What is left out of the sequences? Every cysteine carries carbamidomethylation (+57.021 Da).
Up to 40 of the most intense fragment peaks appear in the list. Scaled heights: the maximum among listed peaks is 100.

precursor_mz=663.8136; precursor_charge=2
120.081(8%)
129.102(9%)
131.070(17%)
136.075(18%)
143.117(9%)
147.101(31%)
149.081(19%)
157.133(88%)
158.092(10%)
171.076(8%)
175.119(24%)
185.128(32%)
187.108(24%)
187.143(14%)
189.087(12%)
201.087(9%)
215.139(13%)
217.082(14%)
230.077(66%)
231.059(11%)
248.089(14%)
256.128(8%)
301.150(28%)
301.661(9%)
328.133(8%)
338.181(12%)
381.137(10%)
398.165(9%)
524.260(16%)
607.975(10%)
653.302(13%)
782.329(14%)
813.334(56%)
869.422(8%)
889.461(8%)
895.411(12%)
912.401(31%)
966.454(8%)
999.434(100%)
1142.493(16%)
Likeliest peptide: AISEELDHALND (confidence 70%) or something else (confidence 30%)
Annotation: 157.133: a2 | 185.128: b2 | 230.077: y2-H2O | 231.059: y2-NH3 | 248.089: y2 | 895.411: b8 | 966.454: b9 | 1142.493: y10

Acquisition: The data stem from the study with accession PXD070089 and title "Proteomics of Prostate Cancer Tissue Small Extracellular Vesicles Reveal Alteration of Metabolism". Organism of origin: Mus musculus. Sample conditions: material: prostate tissue small extracellular vesicles; extract: ultracentrifugation with iodixanol density cushion. Digestion: trypsin. Instrument: Q Exactive HF, HCD.